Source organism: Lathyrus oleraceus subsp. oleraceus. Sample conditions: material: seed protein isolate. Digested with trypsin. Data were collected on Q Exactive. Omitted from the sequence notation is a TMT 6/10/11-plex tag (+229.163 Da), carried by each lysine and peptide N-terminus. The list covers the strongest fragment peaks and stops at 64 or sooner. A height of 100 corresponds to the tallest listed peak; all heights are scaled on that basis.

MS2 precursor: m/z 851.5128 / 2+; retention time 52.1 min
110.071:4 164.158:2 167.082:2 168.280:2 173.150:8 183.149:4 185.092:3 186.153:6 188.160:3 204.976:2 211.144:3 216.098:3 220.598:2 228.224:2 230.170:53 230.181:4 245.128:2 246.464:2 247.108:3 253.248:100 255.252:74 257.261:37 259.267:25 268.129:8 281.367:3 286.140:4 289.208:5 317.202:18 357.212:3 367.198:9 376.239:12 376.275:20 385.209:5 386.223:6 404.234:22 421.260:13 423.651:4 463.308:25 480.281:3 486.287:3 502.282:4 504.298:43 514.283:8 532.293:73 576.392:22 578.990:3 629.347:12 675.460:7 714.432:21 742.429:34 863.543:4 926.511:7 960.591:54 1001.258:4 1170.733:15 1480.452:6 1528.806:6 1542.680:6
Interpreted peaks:
376.28  y1 +K
463.31  y2 +S
576.39  y3 +L
675.46  y4 +V
863.54  y6 +ST
960.59  y7 +P
1170.73  y9 +PL
317.20  b1 +S
404.23  b2 +S
532.29  b3 +Q
629.35  b4 +P
742.43  b5 +L
926.51  b7 +PS
386.22  b2-H2O
514.28  b3-H2O
289.21  a1
376.24  a2
504.30  a3
714.43  a5
167.08  internal PS-H2O
183.15  internal PL-CO
185.09  internal PS
211.14  internal PL
216.10  internal SQ
268.13  internal PST-H2O
286.14  internal PST
385.21  internal PSTV
230.17  whole tag
First choice: SSQPLPSTVLSK
Confidence: almost certain
Modifications: only the fixed ones
Elemental formula: C70[13C]8H134N16[15N]2O23
Calculated monoisotopic mass: 1701.0078 Da
Precursor mass error: +1.9 ppm
Intensity explained: 59%
Cleavages seen: 11 of 11
Source protein: Rieske domain-containing protein (KIW84_074573, A0A9D4VT61)
Position in protein: 441-452
Species: Pisum sativum
Precursor neutral mass: 1701.011 Da
Residues the ladder does not order: none